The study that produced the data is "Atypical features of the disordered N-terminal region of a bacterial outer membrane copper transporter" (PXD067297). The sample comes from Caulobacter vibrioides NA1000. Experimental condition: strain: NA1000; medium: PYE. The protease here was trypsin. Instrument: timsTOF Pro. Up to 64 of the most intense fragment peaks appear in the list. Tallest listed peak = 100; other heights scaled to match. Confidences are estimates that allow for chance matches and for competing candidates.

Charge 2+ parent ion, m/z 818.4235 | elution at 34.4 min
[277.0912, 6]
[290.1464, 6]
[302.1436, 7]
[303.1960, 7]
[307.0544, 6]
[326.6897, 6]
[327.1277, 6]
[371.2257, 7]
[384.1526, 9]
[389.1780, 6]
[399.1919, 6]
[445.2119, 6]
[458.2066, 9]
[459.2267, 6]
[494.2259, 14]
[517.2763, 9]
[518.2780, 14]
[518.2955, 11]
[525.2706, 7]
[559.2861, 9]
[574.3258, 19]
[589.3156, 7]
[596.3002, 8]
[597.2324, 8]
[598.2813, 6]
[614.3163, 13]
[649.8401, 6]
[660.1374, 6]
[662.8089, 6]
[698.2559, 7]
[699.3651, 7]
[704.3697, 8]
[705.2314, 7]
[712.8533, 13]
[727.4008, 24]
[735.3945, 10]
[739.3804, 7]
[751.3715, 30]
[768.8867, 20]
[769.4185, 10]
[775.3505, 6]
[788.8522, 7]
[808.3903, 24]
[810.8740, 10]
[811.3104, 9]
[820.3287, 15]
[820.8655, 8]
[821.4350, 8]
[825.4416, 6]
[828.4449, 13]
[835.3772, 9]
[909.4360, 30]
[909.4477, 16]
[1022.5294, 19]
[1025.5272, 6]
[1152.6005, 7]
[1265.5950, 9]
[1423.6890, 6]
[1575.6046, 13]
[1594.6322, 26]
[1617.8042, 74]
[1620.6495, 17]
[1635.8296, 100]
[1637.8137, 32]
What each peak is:
| m/z | ion |
|---|---|
| 290.15 | y2 |
| 371.23 | b4 |
| 517.28 | y5 |
| 525.27 | b6-H2O |
| 596.30 | b7-H2O |
| 614.32 | b7 |
| 727.40 | b8 |
| 751.37 | y7 |
| 768.89 | y16++ |
| 808.39 | y8 |
| 828.44 | b9 |
| 909.45 | y9 |
| 1022.53 | y10 |
| 1265.60 | y13 |
| 1423.69 | y15 |
| 1635.83 | precursor |
Candidate peptides:
1) VIGTDGALTGYAGGIDR, probability 0.99
Mods: none | Chemical formula: C70H114N20O25 | Theoretical neutral mass: 1634.8264 Da | Precursor mass error: +3.7 ppm | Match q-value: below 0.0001 | Species: Caulobacter vibrioides | Observed mass: 1634.832 Da | Order not shown by the fragments: G3-T4, D5-A7, Y11-A12, G13-I15, D16-R17